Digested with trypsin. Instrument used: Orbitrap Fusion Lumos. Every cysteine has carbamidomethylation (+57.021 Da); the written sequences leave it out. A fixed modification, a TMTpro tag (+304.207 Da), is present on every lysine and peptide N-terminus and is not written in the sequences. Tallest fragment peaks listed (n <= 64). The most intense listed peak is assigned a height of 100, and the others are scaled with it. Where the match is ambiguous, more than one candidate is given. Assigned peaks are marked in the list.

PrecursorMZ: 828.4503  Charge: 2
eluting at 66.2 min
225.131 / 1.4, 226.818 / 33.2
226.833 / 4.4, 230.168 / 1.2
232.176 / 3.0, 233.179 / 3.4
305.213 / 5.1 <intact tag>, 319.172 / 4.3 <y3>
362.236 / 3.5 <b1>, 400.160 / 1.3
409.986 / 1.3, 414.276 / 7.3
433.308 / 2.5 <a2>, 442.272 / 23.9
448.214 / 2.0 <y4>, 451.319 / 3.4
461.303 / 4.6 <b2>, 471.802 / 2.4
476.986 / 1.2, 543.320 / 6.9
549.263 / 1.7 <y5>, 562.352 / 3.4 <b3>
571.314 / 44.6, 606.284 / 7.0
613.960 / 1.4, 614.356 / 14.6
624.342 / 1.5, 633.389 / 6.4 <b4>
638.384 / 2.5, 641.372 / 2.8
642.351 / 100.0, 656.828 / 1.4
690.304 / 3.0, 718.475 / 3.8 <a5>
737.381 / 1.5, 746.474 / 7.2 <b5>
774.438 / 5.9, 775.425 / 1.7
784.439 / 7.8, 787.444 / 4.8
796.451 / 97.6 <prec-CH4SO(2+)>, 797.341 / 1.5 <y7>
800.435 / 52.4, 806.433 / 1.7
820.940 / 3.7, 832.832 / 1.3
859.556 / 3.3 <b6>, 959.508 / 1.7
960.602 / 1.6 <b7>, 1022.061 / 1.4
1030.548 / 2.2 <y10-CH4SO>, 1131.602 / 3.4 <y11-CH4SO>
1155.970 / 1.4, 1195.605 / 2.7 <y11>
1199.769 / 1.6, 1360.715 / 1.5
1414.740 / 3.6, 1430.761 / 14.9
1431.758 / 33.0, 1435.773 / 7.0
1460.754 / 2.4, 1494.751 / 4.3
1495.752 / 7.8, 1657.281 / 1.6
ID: GVTAIITM(+15.99)TESGR [90%]
Monoisotopic mass: 1654.8885 Da; Error: -1.5 ppm; Explained intensity: 26%; Backbone bonds with an ion: 10 of 12; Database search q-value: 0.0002; Neutral mass: 1654.886 Da